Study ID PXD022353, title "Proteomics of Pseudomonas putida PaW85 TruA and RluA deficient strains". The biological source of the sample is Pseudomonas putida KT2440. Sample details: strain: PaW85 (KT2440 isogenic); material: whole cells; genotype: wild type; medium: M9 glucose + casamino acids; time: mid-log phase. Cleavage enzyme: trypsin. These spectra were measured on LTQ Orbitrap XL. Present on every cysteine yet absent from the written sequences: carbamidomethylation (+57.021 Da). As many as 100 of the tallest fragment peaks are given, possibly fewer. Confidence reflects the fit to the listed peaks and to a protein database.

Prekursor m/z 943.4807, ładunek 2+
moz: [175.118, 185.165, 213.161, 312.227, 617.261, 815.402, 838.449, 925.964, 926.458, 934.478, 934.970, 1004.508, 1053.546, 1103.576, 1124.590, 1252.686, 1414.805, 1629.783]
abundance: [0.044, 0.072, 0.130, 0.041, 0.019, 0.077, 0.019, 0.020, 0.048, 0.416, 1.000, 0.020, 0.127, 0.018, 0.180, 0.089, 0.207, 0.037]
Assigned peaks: {"y(1)": 175.118, "b(5)-NH3": 617.261, "y(14)(2+)": 815.402, "y(7)": 838.449, "prec-H2O(2+)": 934.478, "prec-NH3(2+)": 934.970, "y(9)": 1053.546, "y(10)": 1124.590, "y(11)": 1252.686, "y(14)": 1629.783}
What it could be:
#1 QKDFDKASQAFNAFLR, probable, 90%
Theoretical neutral mass: 1884.9482 Da
Precursor error: -0.7 ppm
Backbone bonds with an ion: 6 of 15
Organism: Pseudomonas putida